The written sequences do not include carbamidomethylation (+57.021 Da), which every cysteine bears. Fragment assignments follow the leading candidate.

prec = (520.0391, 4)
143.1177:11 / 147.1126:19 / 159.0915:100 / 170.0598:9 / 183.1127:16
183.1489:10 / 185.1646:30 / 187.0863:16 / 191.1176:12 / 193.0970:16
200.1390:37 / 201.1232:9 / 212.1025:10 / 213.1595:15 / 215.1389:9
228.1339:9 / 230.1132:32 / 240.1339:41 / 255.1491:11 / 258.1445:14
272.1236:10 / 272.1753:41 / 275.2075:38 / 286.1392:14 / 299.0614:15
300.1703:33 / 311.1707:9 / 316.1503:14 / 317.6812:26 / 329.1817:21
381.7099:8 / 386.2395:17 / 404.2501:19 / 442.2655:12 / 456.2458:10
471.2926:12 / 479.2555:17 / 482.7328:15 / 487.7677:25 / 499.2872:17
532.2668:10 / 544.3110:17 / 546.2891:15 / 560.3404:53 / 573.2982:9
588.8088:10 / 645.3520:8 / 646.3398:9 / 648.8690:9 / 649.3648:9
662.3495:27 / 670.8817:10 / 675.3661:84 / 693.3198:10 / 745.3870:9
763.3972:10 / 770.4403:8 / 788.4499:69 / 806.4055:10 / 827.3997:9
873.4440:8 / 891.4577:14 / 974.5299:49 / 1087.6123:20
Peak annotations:
- 147.11: y1+ +K
- 275.21: y2+ +K
- 404.25: y3+ +E
- 560.34: y5+ +GV
- 675.37: y6+ +D
- 788.45: y7+ +L
- 974.53: y8+ +W
- 487.77: y8++
- 1087.61: y9+ +L
- 544.31: y9++
- 200.14: b2+ +AK
- 329.18: b3+ +E
- 442.27: b4+ +L
- 499.29: b5+ +G
- 662.35: b6+ +Y
- 763.40: b7+ +T
- 891.46: b8+ +Q
- 645.35: b11++ +VLW
- 386.24: y3-H2O+
- 770.44: y7-H2O+
- 479.26: y8-NH3++
- 648.87: y11-H2O++
- 649.36: y11-NH3++
- 183.11: b2-NH3+
- 311.17: b3-H2O+
- 745.39: b7-H2O+
- 873.44: b8-H2O+
- 471.29: a5+
- 185.16: int(VL-CO)
- 212.10: int(TQ-H2O)
- 213.16: int(VL)
- 228.13: int(QV)
- 230.11: int(TQ)
- 240.13: int(KE-H2O)
- 258.14: int(KE)
- 272.12: int(DGV)
- 272.18: int(LW-CO)
- 286.14: int(LDG)
- 300.17: int(LW)
- 159.09: immonium W
Peptide: AKELGYTQVLWLDGVEKK
Chance of being right: 99%
Elemental formula: C96H153N23O28
Mass error: +0.8 ppm
Matched intensity: 78%
Bond coverage: 15 of 17
Precursor neutral mass: 2076.127 Da

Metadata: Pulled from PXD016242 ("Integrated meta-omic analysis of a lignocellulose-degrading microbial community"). Experimental condition: organism: SEM1b microbial consortium (Ruminiclostridium thermocellum, Coprothermobacter proteolyticus, Methanothermobacter thermautotrophicus and others); material: cells from culture; medium: spruce cellulose medium; time: 13 h. The proteins had been digested by trypsin. The spectra come from Q Exactive, and fragmentation was by HCD.